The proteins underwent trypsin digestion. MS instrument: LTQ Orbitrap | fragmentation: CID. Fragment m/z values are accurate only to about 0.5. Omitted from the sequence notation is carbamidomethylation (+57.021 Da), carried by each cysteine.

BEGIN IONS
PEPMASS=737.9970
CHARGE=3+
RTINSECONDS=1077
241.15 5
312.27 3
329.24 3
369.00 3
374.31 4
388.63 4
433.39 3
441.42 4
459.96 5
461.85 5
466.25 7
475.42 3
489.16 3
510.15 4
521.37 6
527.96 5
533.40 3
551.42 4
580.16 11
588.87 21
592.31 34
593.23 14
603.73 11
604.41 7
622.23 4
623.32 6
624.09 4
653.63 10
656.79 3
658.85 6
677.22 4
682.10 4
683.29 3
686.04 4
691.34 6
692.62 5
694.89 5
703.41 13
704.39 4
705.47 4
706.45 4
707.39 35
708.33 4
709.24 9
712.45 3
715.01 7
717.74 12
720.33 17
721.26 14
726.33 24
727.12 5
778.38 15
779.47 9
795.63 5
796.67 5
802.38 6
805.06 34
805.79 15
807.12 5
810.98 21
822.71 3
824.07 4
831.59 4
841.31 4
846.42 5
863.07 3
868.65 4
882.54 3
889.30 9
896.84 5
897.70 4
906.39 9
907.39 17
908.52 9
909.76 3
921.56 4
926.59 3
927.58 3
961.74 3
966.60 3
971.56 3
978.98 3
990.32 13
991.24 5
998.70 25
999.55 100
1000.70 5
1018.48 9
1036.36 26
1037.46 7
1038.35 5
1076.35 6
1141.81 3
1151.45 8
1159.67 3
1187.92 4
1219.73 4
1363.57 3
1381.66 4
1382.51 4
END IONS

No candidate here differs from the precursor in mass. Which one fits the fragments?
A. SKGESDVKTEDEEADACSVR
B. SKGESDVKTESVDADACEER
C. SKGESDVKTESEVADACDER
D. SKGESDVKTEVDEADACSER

Best fit: A
Matches (b and y ions) = 22 for A, 16 for B, 11 for C and 14 for D.

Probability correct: 99%
Ions assigned:
521.37	y4
592.31	y5
707.39	y6
778.38	y7
907.39	y8
1036.36	y9
1151.45	y10
1381.66	y12
691.34	y12²⁺
805.06	y14²⁺
998.70	y18²⁺
489.16	b5
703.41	b7
831.59	b8
588.87	b11²⁺
653.63	b12²⁺
717.74	b13²⁺
810.98	b15²⁺
846.42	b16²⁺
1018.48	y9-H2O
593.23	y5 iso1
704.39	b7 iso1
708.33	y6 iso1
779.47	y7 iso1
908.52	y8 iso1
1037.46	y9 iso1
1382.51	y12 iso1